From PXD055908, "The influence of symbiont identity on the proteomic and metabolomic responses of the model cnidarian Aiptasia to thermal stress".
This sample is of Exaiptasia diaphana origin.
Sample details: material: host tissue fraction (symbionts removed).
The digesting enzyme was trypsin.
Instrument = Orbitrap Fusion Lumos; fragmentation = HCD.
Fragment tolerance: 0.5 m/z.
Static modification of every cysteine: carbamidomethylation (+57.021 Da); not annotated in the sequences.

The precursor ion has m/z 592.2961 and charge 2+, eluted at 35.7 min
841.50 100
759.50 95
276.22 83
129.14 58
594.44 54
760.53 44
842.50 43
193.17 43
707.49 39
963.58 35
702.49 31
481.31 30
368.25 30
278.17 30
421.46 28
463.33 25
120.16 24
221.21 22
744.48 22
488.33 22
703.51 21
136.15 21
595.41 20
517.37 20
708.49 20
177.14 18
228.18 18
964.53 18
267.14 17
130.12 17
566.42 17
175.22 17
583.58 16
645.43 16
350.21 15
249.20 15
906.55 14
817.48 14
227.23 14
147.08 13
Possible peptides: {"GYGFGGGAGALTR": "99%"}
PTMs: none
Backbone bonds with an ion: 8 of 12
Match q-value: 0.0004
Source protein: LIM zinc-binding domain-containing protein (A0A913YTC3)
Residues the ladder does not order: G1-Y2, G7-A8, G9-L11
Interpreted peaks: 120.16: F immonium; 136.15: Y immonium; 175.22: y1; 193.17: a2; 221.21: b2; 276.22: y2; 278.17: b3; 517.37: y5; 583.58: prec-H2O^2; 645.43: y7; 702.49: y8; 759.50: y9; 760.53: y9 isotope; 906.55: y10; 963.58: y11; 964.53: y11 isotope